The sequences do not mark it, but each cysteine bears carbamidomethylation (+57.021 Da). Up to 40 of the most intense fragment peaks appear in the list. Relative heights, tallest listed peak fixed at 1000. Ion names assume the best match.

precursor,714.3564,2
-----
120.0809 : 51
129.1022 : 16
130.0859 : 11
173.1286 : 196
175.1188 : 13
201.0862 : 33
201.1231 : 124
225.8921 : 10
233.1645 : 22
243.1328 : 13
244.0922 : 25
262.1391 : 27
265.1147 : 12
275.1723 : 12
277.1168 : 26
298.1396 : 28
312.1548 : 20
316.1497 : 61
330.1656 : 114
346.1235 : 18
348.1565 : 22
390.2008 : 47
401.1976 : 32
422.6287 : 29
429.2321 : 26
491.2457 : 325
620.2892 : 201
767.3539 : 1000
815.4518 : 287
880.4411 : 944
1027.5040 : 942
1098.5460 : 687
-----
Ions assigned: 262.1391 is y2 | 390.2008 is y3 | 491.2457 is y4 | 620.2892 is y5 | 767.3539 is y6 | 880.4411 is y7 | 1027.5040 is y8 | 1098.5460 is y9 | 201.1231 is b2 | 330.1656 is b3 | 129.1022 is y1-H2O | 130.0859 is y1-NH3 | 312.1548 is b3-H2O | 173.1286 is a2 | 201.0862 is int. EA | 243.1328 is int. LE | 244.0922 is int. QD | 277.1168 is int. FE | 348.1565 is int. EAF | 120.0809 is F immonium
Assignment: SLEAFIFETQDK
Chance of being right: 99%
Modified residues: none
Formula: C65H98N14O22
Calculated mass: 1426.6980 Da
Bonds covered: 9 of 11
Source protein: Hypoxia up-regulated protein 1 (HYOU1, Q9Y4L1)
Species: Homo sapiens
Termini: one end was not made by the enzyme

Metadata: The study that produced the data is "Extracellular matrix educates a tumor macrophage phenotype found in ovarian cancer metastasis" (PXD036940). Material from Homo sapiens was analysed. The sample: clinical group: ovarian cancer metastasis; extract: ECM enrichment, urea solubilization, trypsin digest. The enzyme used for digestion was trypsin. Mass spectrometer: Q Exactive.